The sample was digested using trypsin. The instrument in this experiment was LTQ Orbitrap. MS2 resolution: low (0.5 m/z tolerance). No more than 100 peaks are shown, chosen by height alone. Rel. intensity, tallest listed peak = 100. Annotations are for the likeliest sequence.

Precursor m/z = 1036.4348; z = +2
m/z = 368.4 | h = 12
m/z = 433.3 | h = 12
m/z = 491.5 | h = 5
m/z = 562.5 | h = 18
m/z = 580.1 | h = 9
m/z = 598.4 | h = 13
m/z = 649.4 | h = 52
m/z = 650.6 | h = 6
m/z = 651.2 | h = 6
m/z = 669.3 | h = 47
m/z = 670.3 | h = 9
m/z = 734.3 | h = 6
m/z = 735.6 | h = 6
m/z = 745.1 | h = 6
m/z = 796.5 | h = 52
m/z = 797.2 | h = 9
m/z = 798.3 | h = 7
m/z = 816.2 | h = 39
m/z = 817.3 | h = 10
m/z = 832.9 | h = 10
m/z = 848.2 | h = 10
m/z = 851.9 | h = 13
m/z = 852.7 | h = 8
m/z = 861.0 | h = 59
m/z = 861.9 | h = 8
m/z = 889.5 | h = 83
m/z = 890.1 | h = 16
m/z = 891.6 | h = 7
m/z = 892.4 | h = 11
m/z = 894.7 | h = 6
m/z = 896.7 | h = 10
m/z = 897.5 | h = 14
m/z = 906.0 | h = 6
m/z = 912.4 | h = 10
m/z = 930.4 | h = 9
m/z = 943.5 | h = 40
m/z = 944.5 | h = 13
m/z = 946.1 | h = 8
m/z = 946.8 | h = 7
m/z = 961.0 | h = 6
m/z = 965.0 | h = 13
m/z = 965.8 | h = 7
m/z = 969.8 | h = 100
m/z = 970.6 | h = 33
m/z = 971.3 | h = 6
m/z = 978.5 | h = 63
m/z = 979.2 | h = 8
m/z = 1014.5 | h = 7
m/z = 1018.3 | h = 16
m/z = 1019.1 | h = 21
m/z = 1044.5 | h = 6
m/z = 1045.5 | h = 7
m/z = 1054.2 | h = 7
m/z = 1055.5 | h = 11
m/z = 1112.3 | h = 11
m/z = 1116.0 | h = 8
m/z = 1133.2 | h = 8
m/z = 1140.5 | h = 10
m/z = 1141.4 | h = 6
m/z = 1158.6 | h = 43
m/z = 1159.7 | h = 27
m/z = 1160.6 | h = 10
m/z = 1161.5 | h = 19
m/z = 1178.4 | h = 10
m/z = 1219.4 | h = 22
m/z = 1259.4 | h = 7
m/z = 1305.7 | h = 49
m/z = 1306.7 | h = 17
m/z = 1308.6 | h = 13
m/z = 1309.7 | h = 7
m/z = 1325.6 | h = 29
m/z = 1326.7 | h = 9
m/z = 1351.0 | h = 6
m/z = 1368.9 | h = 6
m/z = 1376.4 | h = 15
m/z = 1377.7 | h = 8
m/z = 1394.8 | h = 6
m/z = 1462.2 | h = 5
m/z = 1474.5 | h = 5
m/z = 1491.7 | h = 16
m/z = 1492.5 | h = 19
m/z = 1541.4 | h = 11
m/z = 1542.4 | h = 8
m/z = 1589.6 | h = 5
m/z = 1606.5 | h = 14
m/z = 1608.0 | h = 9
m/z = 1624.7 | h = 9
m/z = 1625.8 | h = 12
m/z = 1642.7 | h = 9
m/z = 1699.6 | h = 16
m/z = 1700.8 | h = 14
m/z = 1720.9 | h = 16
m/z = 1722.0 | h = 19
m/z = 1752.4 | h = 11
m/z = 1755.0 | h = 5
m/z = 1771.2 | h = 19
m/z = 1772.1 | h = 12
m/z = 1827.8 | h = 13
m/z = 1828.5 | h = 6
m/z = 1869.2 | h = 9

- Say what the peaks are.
    433.3 y(5)+
  649.4 y(7)+ +SE
  796.5 y(8)+ +F
  943.5 y(9)+ +F
  1044.5 y(10)+ +T
  1158.6 y(11)+ +N
  580.1 y(11)++
  1305.7 y(12)+ +F
  1491.7 y(14)+ +DA
  1720.9 y(17)+ +GGD
  861.0 y(17)++
  889.5 y(18)++ +G
  946.1 y(19)++ +I
  368.4 b(5)-H3PO4+
  598.4 b(7)-H3PO4+
  669.3 b(8)-H3PO4+
  930.4 b(10)-H3PO4+
  1325.6 b(13)-H3PO4+
  1642.7 b(16)-H3PO4+
  1827.8 b(19)-H3PO4+
  650.6 y(7)+ iso1
  670.3 b(8)-H3PO4+ iso1
  944.5 y(9)+ iso1
  1159.7 y(11)+ iso1
  1306.7 y(12)+ iso1
  1326.7 b(13)-H3PO4+ iso1
  1722.0 y(17)+ iso1

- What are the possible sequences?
  T(+79.97)IGGGDDAFNTFFSETGAGK (0.99)

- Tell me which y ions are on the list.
  y5, y7, y8, y9, y10, y11, y12, y14, y17, y18 and y19.